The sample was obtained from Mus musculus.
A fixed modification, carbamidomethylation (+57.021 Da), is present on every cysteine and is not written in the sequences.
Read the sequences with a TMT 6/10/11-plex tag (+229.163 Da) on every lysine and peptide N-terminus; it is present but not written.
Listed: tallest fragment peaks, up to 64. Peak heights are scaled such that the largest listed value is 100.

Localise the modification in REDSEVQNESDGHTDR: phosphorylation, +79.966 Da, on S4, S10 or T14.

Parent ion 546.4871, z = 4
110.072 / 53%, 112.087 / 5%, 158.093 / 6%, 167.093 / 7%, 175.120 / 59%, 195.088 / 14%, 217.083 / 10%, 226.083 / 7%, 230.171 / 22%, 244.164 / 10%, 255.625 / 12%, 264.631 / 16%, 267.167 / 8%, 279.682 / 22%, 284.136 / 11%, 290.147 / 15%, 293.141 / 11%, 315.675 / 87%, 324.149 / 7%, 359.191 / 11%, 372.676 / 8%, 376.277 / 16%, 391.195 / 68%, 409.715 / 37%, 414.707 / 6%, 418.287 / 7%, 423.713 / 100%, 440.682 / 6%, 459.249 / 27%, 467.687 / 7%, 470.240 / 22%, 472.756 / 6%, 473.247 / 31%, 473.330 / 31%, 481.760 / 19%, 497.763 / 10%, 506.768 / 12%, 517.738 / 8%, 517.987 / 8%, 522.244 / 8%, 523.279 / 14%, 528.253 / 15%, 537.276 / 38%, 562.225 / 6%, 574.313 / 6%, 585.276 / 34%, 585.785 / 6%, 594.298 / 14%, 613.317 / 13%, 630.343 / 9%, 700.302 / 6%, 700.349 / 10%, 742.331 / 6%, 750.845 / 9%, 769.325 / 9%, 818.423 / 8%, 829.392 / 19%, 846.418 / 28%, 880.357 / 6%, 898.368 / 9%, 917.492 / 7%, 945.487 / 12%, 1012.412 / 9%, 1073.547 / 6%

With the modification at S10, the peptide reads REDSEVQNES[Phospho]DGHTDR. y4^2+ at 264.631, y5^2+ at 293.141 and y3 at 391.195 will fit S10 but will not fit T14. What is seen for b5^2+ at 423.713, b6^2+ at 473.247 and b7^2+ at 537.276 fits S10 and does not fit S4.

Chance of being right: 99%
Peak annotations: 175.120 is y1; 290.147 is y2; 391.195 is y3; 528.253 is y4; 264.631 is y4^2+; 585.276 is y5; 293.141 is y5^2+; 700.302 is y6; 630.343 is b3; 315.675 is b3^2+; 359.191 is b4^2+; 846.418 is b5; 423.713 is b5^2+; 945.487 is b6; 473.247 is b6^2+; 1073.547 is b7; 537.276 is b7^2+; 594.298 is b8^2+; 158.093 is y1-NH3; 255.625 is y4-H2O^2+; 284.136 is y5-H2O^2+; 769.325 is y7-H3PO4; 898.368 is y8-H3PO4; 1012.412 is y9-H3PO4; 613.317 is b3-NH3; 700.349 is b4-NH3; 829.392 is b5-NH3; 414.707 is b5-H2O^2+; 585.785 is b8-NH3^2+; 750.845 is b11-H3PO4^2+; 818.423 is a5; 917.492 is a6; 167.093 is GH-CO internal; 195.088 is GH internal; 217.083 is SE internal; 110.072 is Imm-H; 112.087 is Imm-R-NH3; 230.171 is tag ion